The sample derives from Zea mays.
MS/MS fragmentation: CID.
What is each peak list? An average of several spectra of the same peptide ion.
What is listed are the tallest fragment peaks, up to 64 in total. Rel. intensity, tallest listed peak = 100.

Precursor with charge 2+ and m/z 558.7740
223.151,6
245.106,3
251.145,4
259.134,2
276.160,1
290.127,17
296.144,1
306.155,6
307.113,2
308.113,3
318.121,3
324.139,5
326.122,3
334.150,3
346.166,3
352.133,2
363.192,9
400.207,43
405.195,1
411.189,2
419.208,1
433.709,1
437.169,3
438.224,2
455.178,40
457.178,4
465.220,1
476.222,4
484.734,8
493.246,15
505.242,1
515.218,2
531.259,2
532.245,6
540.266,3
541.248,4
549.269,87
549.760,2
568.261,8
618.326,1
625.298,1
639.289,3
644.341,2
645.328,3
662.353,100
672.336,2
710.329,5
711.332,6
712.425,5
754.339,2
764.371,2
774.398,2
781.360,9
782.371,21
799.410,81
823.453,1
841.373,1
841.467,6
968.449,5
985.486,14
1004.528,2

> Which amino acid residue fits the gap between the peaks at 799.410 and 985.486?
The gap equals 186.076 and corresponds to tryptophan (W), which has a residue mass of 186.079.

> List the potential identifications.
MWHIWSTR - very strong, 99%

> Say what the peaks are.
ion	m/z
y2	276.160
y3	363.192
y4	549.269
y5	662.353
y6	799.410
y6++	400.207
y7	985.486
y7++	493.246
b2	318.121
b3	455.178
b4	568.261
b5	754.339
b6	841.373
y2-NH3	259.134
y3-NH3	346.166
y4-H2O	531.259
y4-NH3	532.245
y5-H2O	644.341
y5-NH3	645.328
y7-NH3	968.449
y7-NH3++	484.734
b3-H2O	437.169
a2	290.127
a4	540.266
prec-H2O++	549.760
internal HI-CO	223.151
internal HI	251.145
internal WH-CO	296.144
internal WH	324.139

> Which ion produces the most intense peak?
That's y5 at m/z 662.353, in other words the last 5 residues (IWSTR), charge 1+.

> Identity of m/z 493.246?
Assignment for m/z 493.246: y7++, i.e. the last 7 residues (WHIWSTR), charge 2+.